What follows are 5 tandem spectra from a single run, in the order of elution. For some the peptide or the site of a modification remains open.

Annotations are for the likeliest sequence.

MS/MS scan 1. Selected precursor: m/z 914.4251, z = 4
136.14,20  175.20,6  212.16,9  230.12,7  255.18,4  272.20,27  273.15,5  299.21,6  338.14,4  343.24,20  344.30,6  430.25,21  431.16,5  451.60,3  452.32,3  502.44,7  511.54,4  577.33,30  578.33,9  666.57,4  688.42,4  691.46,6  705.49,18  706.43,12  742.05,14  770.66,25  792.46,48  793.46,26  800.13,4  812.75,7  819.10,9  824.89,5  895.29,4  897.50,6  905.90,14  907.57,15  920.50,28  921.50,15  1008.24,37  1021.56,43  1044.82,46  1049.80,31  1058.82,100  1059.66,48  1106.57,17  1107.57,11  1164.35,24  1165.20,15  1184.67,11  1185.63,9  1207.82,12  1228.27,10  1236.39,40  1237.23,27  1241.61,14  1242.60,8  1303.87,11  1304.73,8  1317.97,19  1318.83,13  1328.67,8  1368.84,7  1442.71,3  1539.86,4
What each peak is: 175.20 y1, 272.20 y2, 343.24 y3, 430.25 y4, 577.33 y5, 705.49 y6, 792.46 y7, 920.50 y8, 1021.56 y9, 511.54 y9++, 1184.67 y10, 1241.61 y11, 1328.67 y12, 1106.57 b11, 742.05 b14++, 907.57 b17++, 1008.24 b19++, 1058.82 b20++, 1164.35 b22++, 1207.82 b23++, 1236.39 b24++, 1317.97 b25++, 255.18 y2-NH3, 688.42 y6-NH3, 1049.80 b20-H2O++, 770.66 y14++ or b22-H2O+++, 136.14 imm Y, 431.16 y4 isotope, 578.33 y5 isotope, 793.46 y7 isotope, 1107.57 b11 isotope, 1185.63 y10 isotope, 1242.60 y11 isotope
ID: GPANGFR(+14.02)GGYDGYRPSFSNTPNSGYTQSQFSAPR, 0.65; else GPANGFRGGYDGYR(+14.02)PSFSNTPNSGYTQSQFSAPR, 0.10; else something unlisted, 0.25
Localization is not certain.
Observed mass: 3653.671 Da

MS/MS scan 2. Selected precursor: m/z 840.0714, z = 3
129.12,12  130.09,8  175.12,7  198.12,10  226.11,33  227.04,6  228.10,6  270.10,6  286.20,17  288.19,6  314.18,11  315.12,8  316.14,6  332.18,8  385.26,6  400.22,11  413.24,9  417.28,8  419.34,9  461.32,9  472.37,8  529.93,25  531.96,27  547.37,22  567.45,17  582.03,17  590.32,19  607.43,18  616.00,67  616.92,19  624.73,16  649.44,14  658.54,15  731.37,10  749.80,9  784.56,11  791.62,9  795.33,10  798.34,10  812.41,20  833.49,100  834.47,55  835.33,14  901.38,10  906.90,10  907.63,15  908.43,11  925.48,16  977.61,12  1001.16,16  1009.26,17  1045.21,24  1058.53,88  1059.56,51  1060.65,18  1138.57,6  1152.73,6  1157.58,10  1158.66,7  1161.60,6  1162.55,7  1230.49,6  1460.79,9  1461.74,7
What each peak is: 461.32 y4, 649.44 y6, 833.49 y8, 417.28 y8++, 1058.53 y10, 529.93 y10++, 1157.58 y11, 286.20 b2, 400.22 b3, 547.37 b4, 812.41 b6, 925.48 b7, 531.96 b8++, 1161.60 b9, 1460.79 b12, 791.62 b21+++, 977.61 y18-H2O++, 795.33 b6-NH3, 1230.49 b10-H2O, 616.00 b10-H2O++, 129.12 a1 or y1-H2O, 834.47 y8 isotope, 1059.56 y10 isotope, 1158.66 y11 isotope, 1461.74 b12 isotope
ID: RENFC(+47.98)NIHVSLVPQPSSTGEQK, 0.85; else something unlisted, 0.15
Chemical formula: C105H168N32O38S; Precursor error: +0.2 ppm; Observed mass: 2517.192 Da

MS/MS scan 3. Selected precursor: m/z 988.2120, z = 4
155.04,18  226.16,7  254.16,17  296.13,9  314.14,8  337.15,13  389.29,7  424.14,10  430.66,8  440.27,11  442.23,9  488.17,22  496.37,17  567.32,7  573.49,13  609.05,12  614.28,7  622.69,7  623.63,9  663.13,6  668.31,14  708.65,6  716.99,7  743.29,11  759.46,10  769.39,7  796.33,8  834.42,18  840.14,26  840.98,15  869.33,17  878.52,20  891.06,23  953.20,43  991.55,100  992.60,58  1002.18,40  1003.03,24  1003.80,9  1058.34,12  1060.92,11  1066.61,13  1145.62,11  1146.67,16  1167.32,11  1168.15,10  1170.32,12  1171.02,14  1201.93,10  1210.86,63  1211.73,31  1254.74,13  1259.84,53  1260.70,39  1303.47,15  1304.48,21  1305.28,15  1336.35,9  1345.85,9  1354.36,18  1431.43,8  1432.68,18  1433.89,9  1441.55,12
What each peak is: 488.17 y4, 769.39 y6, 1002.18 y17++, 1066.61 y18++, 1210.86 y21++, 1259.84 y22++, 840.14 y22+++, 1303.47 y23++, 869.33 y23+++, 296.13 b3, 567.32 b5, 389.29 b7++, 878.52 b8, 991.55 b9, 496.37 b9++, 1145.62 b11, 573.49 b11++, 1345.85 b13, 1432.68 b14, 1304.48 y24-H3PO4++, 1354.36 y25-H3PO4++, 663.13 b6-NH3, 759.46 b7-H2O, 424.14 a4, 953.20 y17-H3PO4++ or y16++, 1167.32 y20++ or y32+++, 1201.93 b23++ or y21-H2O++, 992.60 b9 isotope
ID: TPPRDLPTIPGVTSPSSDEPPMEASQSHLRNS(+79.97)PEDK, 0.70; else TPPRDLPTIPGVTSPSSDEPPMEASQS(+79.97)HLRNSPEDK, 0.10; else TPPRDLPTIPGVTSPSSDEPPMEAS(+79.97)QSHLRNSPEDK, 0.10
Localization is not certain.
Observed mass: 3948.819 Da

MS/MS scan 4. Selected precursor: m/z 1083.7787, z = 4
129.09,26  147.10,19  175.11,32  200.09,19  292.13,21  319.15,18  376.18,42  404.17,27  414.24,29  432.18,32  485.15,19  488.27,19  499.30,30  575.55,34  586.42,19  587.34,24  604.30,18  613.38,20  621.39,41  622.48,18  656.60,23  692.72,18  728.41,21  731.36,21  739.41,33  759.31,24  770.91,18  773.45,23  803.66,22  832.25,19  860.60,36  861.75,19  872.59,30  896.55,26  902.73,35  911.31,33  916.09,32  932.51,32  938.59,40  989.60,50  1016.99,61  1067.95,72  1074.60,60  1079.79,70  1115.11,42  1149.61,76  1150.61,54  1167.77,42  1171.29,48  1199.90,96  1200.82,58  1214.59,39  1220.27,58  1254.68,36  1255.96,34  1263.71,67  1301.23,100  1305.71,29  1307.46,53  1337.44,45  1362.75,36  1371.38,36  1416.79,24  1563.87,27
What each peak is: 621.39 y5, 938.59 y8, 1149.61 y10, 575.55 y10++, 1263.71 y11, 1171.29 y19++, 1199.90 y20++, 1255.96 y21++, 1371.38 y23++, 1115.11 y29+++, 1220.27 y31+++, 175.11 b2, 319.15 b4, 432.18 b5, 989.60 b9, 739.41 b14++, 911.31 b17++, 129.09 y1-H2O, 414.24 b5-H2O, 147.10 y1 or a2, 860.60 b16++ or b8, 622.48 y5 isotope, 1150.61 y10 isotope
ID: SSSGLLEWESKSDALETLGFLNHYQM(+15.99)KNPNGPYPYTLK selected as M+1, 0.55; else SSSGLLEWESKSDALETLGFLNHYQM(+15.99)KNPN(+0.98)GPYPYTLK, 0.20; else SSSGLLEWESKSDALETLGFLNHYQ(+0.98)M(+15.99)KNPNGPYPYTLK, 0.05; else something unlisted, 0.20
Observed mass: 4331.086 Da (M+1 peak)

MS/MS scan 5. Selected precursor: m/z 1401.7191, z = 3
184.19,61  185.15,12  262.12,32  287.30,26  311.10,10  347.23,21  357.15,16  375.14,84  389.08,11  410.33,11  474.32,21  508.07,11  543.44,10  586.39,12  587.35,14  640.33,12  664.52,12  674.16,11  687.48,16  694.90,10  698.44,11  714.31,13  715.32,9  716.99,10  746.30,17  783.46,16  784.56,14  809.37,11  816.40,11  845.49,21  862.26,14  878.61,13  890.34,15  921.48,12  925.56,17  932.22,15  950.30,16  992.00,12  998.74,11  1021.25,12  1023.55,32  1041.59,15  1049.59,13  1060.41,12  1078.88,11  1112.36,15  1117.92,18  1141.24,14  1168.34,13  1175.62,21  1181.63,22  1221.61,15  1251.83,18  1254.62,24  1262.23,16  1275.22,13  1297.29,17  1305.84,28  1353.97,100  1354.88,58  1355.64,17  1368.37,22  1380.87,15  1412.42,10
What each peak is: 746.30 y7, 1175.62 y11, 1221.61 y23++, 1353.97 y26++, 262.12 b2, 375.14 b3, 474.32 b4, 783.46 b7, 357.15 b3-H2O, 347.23 a3
ID: M(+15.99)NIVPIVNTNDAVVPPAEPNSDLQGVNVISVKDNDSLAAR selected as M+1, 0.55; else M(+15.99)NIVPIVNTNDAVVPPAEPNSDLQGVN(+0.98)VISVKDNDSLAAR, 0.10; else something unlisted, 0.35
The extra dalton could be deamidation or an isotope peak.
Observed mass: 4202.135 Da (M+1 peak)

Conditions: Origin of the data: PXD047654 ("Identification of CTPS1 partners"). The sample originates from Homo sapiens. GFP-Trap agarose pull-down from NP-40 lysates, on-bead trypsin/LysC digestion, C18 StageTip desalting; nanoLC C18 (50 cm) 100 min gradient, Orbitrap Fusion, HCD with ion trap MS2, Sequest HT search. Proteins were subjected to digestion with trypsin. Tandem mass spectra were obtained on Orbitrap Fusion by means of HCD fragmentation. Low-resolution MS/MS; allow 0.5 m/z on fragment masses.